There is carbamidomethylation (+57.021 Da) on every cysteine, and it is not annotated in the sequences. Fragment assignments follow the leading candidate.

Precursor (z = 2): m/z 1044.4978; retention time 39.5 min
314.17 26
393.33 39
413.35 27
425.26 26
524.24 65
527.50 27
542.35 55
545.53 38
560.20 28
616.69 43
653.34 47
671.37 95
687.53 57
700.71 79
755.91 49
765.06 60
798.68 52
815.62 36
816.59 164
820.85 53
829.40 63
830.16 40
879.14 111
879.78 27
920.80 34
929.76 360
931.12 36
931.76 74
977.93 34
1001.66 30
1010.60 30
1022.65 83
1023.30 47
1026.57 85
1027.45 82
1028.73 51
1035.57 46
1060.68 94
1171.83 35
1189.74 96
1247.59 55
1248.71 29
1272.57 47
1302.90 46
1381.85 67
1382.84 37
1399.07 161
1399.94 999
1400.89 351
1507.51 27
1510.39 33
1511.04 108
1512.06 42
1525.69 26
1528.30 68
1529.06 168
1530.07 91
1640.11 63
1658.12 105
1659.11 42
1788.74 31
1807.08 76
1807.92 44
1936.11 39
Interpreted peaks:
m/z 545.53: y4+
m/z 616.69: y5+ +A
m/z 687.53: y6+ +A
m/z 816.59: y7+ +E
m/z 931.76: y8+ +D
m/z 1060.68: y9+ +E
m/z 1189.74: y10+ +E
m/z 1302.90: y11+ +L
m/z 1399.94: y12+ +P
m/z 700.71: y12++
m/z 1529.06: y13+ +E
m/z 765.06: y13++
m/z 1658.12: y14+ +E
m/z 879.14: y15++ +V
m/z 929.76: y16++ +T
m/z 1028.73: b9+
m/z 1272.57: b11+ +ED
m/z 1807.08: b16+
m/z 1936.11: b17+ +E
m/z 393.33: y3-H2O+
m/z 527.50: y4-H2O+
m/z 798.68: y7-H2O+
m/z 1171.83: y10-H2O+
m/z 1381.85: y12-H2O+
m/z 1511.04: y13-H2O+
m/z 1640.11: y14-H2O+
m/z 314.17: b3-H2O+
m/z 413.35: b4-H2O+
m/z 542.35: b5-H2O+
m/z 671.37: b6-H2O+
m/z 1010.60: b9-H2O+
m/z 1400.89: y12+ isotope
m/z 1530.07: y13+ isotope
m/z 1659.11: y14+ isotope
m/z 1807.92: b16+ isotope
Shortlist:
1. TETVEEPLEEDEAAK[+6.0201]EEK[+6.0201], probability 0.99
PTMs: a heavy SILAC label on K15 and a heavy SILAC label on K18; Chemical formula: C74[13C]12H138N20O39; Matched intensity: 73%; Backbone bonds with an ion: 15 of 17; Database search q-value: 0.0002; Observed mass: 2086.981 Da

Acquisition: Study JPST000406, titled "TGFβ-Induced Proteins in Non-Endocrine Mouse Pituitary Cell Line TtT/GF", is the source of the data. The sample under study is from Mus musculus. Experimental condition: strain: TtT/GF; material: cultured cells; silac mix: vehicle (light) and TGFβ (heavy); fraction: fraction 1. Cleaved with trypsin. Recorded on LTQ Orbitrap. MS2 resolution: low (0.5 m/z tolerance).